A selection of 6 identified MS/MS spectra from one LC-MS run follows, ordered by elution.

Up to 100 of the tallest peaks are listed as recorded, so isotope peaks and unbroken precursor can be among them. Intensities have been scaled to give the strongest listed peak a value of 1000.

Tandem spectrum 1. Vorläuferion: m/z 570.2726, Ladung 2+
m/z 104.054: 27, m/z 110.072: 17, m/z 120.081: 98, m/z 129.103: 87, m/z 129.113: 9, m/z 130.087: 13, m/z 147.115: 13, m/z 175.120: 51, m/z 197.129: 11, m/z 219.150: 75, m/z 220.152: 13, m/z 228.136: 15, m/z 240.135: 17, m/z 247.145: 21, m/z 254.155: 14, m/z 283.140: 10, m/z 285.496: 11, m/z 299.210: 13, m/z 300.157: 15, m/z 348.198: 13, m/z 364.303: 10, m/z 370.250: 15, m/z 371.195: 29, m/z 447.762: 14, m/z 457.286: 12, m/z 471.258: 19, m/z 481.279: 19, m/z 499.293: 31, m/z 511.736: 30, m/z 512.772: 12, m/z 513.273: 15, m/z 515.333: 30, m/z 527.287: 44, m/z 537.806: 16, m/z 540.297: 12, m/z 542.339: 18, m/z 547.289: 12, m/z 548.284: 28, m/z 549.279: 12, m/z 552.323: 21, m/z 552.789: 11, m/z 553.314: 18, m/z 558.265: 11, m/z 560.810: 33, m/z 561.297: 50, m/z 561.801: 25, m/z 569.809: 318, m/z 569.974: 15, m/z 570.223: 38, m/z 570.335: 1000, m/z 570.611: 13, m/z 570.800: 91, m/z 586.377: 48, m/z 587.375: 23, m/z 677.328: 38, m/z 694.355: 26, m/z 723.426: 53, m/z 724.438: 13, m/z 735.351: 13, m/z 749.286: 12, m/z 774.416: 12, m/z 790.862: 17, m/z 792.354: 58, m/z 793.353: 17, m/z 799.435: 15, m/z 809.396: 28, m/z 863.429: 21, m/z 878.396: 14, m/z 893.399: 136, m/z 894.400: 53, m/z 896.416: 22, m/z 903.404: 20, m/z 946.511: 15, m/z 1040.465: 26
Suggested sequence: VFTDETNGTR - high, 99%
Monoisotopic mass: 1138.5255 Da; Intensity explained: 21%; Order not fixed by the main ion series: T6-T9
Fragment assignments:
mz,ion
175.120,y1
548.284,y5
677.328,y6
792.354,y7
893.399,y8
1040.465,y9
247.145,b2
348.198,b3
511.736,y9-H2O 2+
219.150,a2
120.081,F immonium
129.113,R immonium
220.152,a2 iso1
793.353,y7 iso1
894.400,y8 iso1

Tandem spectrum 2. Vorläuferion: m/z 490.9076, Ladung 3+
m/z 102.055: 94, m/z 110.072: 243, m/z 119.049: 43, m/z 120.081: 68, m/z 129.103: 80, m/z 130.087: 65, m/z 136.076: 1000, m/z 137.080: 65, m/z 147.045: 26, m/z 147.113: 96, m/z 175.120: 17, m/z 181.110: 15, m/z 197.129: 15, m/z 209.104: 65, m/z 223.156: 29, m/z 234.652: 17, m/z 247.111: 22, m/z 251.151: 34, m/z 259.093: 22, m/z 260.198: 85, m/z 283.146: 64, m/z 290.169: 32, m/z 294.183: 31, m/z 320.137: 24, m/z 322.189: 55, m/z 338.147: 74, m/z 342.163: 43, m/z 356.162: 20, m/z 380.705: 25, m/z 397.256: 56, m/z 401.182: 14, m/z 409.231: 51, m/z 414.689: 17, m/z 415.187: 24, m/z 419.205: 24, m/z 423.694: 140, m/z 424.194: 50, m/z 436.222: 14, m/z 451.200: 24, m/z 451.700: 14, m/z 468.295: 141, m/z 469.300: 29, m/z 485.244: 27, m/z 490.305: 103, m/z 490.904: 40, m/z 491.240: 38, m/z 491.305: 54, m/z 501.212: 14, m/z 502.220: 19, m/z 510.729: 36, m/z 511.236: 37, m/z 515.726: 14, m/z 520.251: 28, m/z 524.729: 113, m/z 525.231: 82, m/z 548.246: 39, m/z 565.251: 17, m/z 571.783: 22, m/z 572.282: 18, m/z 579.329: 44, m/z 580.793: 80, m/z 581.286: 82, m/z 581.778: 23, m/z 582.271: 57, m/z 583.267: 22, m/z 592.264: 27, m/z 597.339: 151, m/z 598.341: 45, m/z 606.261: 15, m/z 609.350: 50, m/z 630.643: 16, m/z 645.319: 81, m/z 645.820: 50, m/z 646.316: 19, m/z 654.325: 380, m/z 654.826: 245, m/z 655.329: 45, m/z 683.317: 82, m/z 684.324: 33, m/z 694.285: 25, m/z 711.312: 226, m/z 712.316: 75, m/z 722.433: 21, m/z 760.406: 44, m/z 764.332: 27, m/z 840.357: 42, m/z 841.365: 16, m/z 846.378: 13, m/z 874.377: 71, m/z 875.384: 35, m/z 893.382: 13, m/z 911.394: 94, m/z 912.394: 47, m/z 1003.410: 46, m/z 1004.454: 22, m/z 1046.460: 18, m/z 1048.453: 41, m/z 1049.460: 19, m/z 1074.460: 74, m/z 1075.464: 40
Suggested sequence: YFRDEYEAHIK - high, 99%
Monoisotopic mass: 1469.6939 Da; Intensity explained: 75%; Order not fixed by the main ion series: R3-D4
Fragment assignments:
mz,ion
147.113,y1
260.198,y2
397.256,y3
468.295,y4
234.652,y4 2+
597.339,y5
760.406,y6
380.705,y6 2+
580.793,y9 2+
654.325,y10 2+
582.271,b4
711.312,b5
356.162,b5 2+
874.377,b6
1003.410,b7
502.220,b7 2+
1074.460,b8
606.261,b9 2+
129.103,y1-H2O
130.087,y1-NH3
579.329,y5-H2O
290.169,y5-H2O 2+
436.222,y7-H2O 2+
571.783,y9-H2O 2+
645.319,y10-H2O 2+
565.251,b4-NH3
694.285,b5-NH3
283.146,a2
683.317,a5
846.378,a6
1046.460,a8
490.904,prec 3+
181.110,AH-CO internal
209.104,AH internal
223.156,HI-CO internal
251.151,HI internal
320.137,EAH-H2O internal
322.189,AHI internal
338.147,EAH internal
401.182,RDE internal
419.205,FRD internal
501.212,YEAH internal
548.246,FRDE internal
102.055,E immonium
110.072,H immonium
120.081,F immonium
136.076,Y immonium
137.080,Y immonium iso1
469.300,y4 iso1
491.240,prec 3+ iso1
572.282,y9-H2O 2+ iso1
598.341,y5 iso1
645.820,y10-H2O 2+ iso1
646.316,y10-H2O 2+ iso2
654.826,y10 2+ iso1
655.329,y10 2+ iso2
684.324,a5 iso1
712.316,b5 iso1
875.384,b6 iso1
1075.464,b8 iso1

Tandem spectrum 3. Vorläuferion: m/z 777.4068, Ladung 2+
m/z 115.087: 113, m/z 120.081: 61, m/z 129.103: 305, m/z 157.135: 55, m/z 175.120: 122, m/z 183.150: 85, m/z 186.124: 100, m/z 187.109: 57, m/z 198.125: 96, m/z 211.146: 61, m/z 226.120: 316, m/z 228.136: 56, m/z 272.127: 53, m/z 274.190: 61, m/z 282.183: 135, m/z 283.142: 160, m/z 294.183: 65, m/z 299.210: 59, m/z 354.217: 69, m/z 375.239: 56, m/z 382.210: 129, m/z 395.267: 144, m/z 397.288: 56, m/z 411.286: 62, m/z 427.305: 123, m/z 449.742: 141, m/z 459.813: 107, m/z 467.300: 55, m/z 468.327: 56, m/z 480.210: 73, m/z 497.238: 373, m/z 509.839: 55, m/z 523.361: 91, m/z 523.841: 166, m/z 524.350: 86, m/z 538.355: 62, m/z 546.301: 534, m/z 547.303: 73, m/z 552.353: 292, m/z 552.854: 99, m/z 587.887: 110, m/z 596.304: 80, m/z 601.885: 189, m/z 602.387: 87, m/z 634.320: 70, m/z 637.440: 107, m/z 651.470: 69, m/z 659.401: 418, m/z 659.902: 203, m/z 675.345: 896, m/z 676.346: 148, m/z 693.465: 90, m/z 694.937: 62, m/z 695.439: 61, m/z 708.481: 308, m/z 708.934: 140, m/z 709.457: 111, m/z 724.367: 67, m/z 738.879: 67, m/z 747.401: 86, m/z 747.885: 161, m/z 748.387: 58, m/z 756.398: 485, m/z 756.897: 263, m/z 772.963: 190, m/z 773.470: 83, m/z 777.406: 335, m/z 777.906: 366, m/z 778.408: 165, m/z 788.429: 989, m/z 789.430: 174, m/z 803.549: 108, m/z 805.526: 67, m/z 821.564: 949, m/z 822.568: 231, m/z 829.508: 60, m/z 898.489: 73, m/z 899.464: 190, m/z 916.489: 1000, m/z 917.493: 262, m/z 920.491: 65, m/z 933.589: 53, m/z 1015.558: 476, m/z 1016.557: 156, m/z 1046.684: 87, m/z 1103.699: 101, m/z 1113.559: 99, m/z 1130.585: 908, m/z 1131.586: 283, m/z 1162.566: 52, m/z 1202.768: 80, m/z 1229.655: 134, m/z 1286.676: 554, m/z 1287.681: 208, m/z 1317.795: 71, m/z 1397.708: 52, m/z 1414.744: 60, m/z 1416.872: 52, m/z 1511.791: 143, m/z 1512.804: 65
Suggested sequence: KGYDAVIQDGNVFK - fairly high, 90%
Monoisotopic mass: 1552.7886 Da; Intensity explained: 9%; Order not fixed by the main ion series: K1-G2, Y3-V6, Q8-V12, F13-K14
Fragment assignments:
mz,ion
294.183,y2
920.491,y8
186.124,b2
634.320,b6
747.401,b7
129.103,y1-H2O
777.406,prec 2+
120.081,F immonium
777.906,prec 2+ iso1
778.408,prec 2+ iso2
Another precursor seems to contribute: IGKKPIALPQGVDVQIEGNTVR/3 at m/z 778.12, with y1 175.120, y2 274.190, b3 299.210, y3 375.239, b4 427.305, y5 546.301, b6 637.440, y6 675.345, b7 708.481, y7 788.429, b8 821.564, y8 916.489, y9 1015.558, b10 1046.684, b11 1103.699, y10 1130.585, b12 1202.768, y11 1229.655, y12 1286.676, b13 1317.795, y13 1414.744, b14 1416.872, y14 1511.791

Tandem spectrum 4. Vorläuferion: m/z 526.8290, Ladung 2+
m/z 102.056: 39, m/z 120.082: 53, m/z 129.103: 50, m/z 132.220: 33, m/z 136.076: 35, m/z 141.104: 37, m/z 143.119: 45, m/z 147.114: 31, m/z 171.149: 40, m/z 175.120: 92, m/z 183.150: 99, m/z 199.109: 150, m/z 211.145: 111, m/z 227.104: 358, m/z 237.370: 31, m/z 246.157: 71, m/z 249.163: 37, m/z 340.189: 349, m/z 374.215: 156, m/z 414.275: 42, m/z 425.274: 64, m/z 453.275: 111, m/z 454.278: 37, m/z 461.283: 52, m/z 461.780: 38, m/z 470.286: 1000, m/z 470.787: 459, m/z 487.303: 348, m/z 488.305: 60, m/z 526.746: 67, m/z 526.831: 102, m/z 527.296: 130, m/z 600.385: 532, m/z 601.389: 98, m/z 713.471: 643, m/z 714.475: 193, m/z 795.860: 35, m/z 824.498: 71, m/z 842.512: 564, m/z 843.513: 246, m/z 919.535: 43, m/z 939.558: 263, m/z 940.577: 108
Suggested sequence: LPELLLQAR - high, 99%
Monoisotopic mass: 1051.6390 Da; Intensity explained: 88%; Order not fixed by the main ion series: none
Fragment assignments:
mz,ion
175.120,y1
246.157,y2
374.215,y3
487.303,y4
600.385,y5
713.471,y6
842.512,y7
939.558,y8
470.286,y8 2+
211.145,b2
340.189,b3
453.275,b4
824.498,y7-H2O
461.283,y8-H2O 2+
183.150,a2
526.831,prec 2+
199.109,PE-CO internal
227.104,PE internal
102.056,E immonium
454.278,b4 iso1
461.780,y8-H2O 2+ iso1
470.787,y8 2+ iso1
488.305,y4 iso1
601.389,y5 iso1
714.475,y6 iso1
843.513,y7 iso1

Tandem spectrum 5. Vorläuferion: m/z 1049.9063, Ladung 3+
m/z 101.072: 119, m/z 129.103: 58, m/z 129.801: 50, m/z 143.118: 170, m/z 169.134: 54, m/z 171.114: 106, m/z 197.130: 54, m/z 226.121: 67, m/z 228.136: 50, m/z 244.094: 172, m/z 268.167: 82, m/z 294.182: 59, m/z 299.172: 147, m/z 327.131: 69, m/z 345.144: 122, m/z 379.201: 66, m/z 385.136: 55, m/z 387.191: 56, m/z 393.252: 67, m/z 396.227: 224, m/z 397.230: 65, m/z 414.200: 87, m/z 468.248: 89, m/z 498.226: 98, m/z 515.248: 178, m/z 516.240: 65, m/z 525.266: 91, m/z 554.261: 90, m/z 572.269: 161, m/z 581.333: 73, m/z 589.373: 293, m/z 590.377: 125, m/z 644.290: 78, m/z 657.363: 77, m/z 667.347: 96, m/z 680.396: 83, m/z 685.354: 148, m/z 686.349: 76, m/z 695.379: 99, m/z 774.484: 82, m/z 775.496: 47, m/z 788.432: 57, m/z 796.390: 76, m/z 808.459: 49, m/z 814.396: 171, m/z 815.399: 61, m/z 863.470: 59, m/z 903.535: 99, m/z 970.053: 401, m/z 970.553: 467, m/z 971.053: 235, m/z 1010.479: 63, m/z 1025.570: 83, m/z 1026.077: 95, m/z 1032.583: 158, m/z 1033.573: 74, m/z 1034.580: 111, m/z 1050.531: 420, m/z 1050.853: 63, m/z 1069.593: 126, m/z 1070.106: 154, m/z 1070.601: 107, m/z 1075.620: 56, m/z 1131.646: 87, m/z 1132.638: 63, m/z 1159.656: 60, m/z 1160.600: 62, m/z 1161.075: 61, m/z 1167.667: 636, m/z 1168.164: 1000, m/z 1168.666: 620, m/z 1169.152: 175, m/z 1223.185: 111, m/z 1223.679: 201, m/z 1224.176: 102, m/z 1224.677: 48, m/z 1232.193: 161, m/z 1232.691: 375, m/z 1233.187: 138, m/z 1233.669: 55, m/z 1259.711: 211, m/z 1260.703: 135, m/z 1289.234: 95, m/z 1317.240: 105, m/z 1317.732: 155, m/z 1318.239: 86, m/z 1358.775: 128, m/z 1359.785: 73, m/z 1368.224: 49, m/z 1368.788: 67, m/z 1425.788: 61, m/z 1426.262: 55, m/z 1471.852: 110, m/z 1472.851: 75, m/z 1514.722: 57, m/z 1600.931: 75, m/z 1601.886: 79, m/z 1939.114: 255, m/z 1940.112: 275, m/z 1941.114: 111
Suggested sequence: AVQDTGIEPVAQPQLELVQVEEGKPVVFK - high, 99%
Monoisotopic mass: 3146.6863 Da; Intensity explained: 77%; Order not fixed by the main ion series: A1-V2, P9-V10, A11-Q12, P13-E16, G23-K24, P25-V26, F28-K29
Fragment assignments:
mz,ion
294.182,y2
393.252,y3
197.130,y3 2+
589.373,y5
774.484,y7
903.535,y8
1032.583,y9
1131.646,y10
1259.711,y11
1358.775,y12
1471.852,y13
1939.114,y17
970.053,y17 2+
1069.593,y19 2+
1167.667,y21 2+
1232.193,y22 2+
1317.240,y24 2+
171.114,b2
299.172,b3
414.200,b4
515.248,b5
572.269,b6
685.354,b7
814.396,b8
129.103,y1-H2O
1025.570,y18-NH3 2+
1223.185,y22-H2O 2+
1223.679,y22-NH3 2+
498.226,b5-NH3
554.261,b6-H2O
667.347,b7-H2O
796.390,b8-H2O
143.118,a2
657.363,a7
226.121,QP internal
228.136,VQ internal
244.094,QD internal
268.167,PVA internal
327.131,QDT-H2O internal
345.144,QDT internal
387.191,DTGI internal
396.227,PVAQ internal
468.248,PQLE internal
581.333,PQLEL internal
680.396,PQLELV internal
101.072,Q immonium
397.230,PVAQ internal iso1
590.377,y5 iso1
815.399,b8 iso1
970.553,y17 2+ iso1
971.053,y17 2+ iso2
1026.077,y18-NH3 2+ iso1
1168.164,y21 2+ iso1
1168.666,y21 2+ iso2
1224.176,y22-NH3 2+ iso1
1224.677,y22-NH3 2+ iso2
1232.691,y22 2+ iso1
1233.187,y22 2+ iso2
1317.732,y24 2+ iso1
1318.239,y24 2+ iso2
1359.785,y12 iso1
1472.851,y13 iso1
1940.112,y17 iso1
1941.114,y17 iso2

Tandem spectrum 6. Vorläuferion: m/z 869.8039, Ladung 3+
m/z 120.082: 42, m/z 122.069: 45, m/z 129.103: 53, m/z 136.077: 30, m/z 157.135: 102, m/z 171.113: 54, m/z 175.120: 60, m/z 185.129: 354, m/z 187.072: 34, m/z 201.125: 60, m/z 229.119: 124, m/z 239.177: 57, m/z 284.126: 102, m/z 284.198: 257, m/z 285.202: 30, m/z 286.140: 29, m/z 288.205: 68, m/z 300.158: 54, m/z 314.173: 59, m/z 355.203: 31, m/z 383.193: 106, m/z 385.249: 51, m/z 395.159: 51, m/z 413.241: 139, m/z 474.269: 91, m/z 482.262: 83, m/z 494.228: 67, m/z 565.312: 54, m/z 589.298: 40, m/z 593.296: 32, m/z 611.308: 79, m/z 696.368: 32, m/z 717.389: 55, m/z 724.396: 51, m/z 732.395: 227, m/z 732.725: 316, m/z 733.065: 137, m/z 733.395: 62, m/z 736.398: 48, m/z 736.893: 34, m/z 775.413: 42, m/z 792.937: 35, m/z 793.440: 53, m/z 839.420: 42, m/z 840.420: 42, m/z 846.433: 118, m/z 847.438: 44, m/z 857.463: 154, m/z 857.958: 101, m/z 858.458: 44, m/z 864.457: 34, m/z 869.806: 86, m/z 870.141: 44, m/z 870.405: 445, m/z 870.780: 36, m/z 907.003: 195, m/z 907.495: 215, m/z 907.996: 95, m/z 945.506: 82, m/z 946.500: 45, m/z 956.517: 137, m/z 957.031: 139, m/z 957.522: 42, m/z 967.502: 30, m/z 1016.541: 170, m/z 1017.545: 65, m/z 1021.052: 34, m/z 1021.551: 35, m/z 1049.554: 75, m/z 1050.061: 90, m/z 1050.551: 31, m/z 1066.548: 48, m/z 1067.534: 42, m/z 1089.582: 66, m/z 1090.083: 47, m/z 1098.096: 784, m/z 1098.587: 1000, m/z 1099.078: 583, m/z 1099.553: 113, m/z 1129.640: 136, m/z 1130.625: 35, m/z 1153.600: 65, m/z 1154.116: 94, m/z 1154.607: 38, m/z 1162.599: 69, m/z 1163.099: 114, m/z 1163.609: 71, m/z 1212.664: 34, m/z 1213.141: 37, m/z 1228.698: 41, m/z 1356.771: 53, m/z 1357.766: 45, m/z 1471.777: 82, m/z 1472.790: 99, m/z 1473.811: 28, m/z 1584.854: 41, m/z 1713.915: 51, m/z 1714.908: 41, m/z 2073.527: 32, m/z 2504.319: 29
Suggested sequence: LAVEPGEVVEIDQVLAVEKDGELR - high, 99%
Monoisotopic mass: 2606.3803 Da; Intensity explained: 54%; Order not fixed by the main ion series: L1-A2, G21-E22
Fragment assignments:
mz,ion
175.120,y1
288.205,y2
474.269,y4
589.298,y5
717.389,y6
846.433,y7
945.506,y8
1016.541,y9
1129.640,y10
565.312,y10 2+
1228.698,y11
1356.771,y12
1471.777,y13
736.398,y13 2+
1584.854,y14
792.937,y14 2+
1713.915,y15
857.463,y15 2+
907.003,y16 2+
956.517,y17 2+
1021.052,y18 2+
1049.554,y19 2+
1098.096,y20 2+
1162.599,y21 2+
775.413,y21 3+
185.129,b2
284.198,b3
413.241,b4
696.368,b7
286.140,y5-H2O 2+
1089.582,y20-NH3 2+
1153.600,y21-H2O 2+
157.135,a2
385.249,a4
869.806,prec 3+
171.113,AV internal
187.072,GE internal
201.125,VE-CO internal
229.119,VE internal
284.126,EPG internal
300.158,AVE internal
383.193,VEPG internal
482.262,PGEVV internal
611.308,PGEVVE internal
285.202,b3 iso1
793.440,y14 2+ iso1
847.438,y7 iso1
857.958,y15 2+ iso1
858.458,y15 2+ iso2
870.141,prec 3+ iso1
1017.545,y9 iso1
1021.551,y18 2+ iso1
1050.061,y19 2+ iso1
1090.083,y20-NH3 2+ iso1
1163.099,y21 2+ iso1
1163.609,y21 2+ iso2
1357.766,y12 iso1
1472.790,y13 iso1
1714.908,y15 iso1

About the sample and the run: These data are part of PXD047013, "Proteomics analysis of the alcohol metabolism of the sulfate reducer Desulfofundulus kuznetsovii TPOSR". Taxon: Desulfofundulus sp. TPOSR. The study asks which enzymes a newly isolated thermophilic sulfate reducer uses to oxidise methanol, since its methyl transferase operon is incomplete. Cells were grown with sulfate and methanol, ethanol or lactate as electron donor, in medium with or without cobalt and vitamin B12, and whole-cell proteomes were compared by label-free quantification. The digest was prepared with trypsin. Setup: Orbitrap Exploris 480, HCD.